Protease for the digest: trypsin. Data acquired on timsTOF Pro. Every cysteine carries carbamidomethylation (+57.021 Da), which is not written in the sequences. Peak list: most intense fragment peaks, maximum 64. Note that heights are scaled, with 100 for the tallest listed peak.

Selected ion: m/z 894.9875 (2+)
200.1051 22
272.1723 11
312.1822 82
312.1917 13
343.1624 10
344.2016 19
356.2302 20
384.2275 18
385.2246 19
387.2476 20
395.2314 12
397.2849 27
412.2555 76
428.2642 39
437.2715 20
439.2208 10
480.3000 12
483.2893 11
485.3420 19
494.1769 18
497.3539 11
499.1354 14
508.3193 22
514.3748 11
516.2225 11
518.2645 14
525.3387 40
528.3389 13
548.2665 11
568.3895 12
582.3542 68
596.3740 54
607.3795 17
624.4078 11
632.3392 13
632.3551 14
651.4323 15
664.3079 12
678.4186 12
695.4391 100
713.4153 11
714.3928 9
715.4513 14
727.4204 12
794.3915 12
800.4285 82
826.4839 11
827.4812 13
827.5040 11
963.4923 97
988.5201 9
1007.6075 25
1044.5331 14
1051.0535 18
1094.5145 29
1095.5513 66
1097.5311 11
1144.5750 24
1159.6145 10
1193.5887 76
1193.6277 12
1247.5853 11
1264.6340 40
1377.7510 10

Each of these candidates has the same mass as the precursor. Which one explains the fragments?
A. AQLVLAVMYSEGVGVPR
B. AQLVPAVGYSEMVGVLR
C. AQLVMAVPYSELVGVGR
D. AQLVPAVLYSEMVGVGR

Chosen: A (AQLVLAVMYSEGVGVPR). Matched b and y ions by option: 13 for A, 2 for B, 3 for C and 2 for D.

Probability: 99%
Marked peaks: [(272.1723, "y2"), (428.2642, "y4"), (800.4285, "y8"), (963.4923, "y9"), (1094.5145, "y10"), (1193.5887, "y11"), (1264.6340, "y12"), (200.1051, "b2"), (412.2555, "b4"), (525.3387, "b5"), (596.3740, "b6"), (695.4391, "b7"), (826.4839, "b8"), (1247.5853, "y12-NH3"), (395.2314, "b4-NH3"), (508.3193, "b5-NH3"), (678.4186, "b7-NH3"), (343.1624, "int(EGVG)")]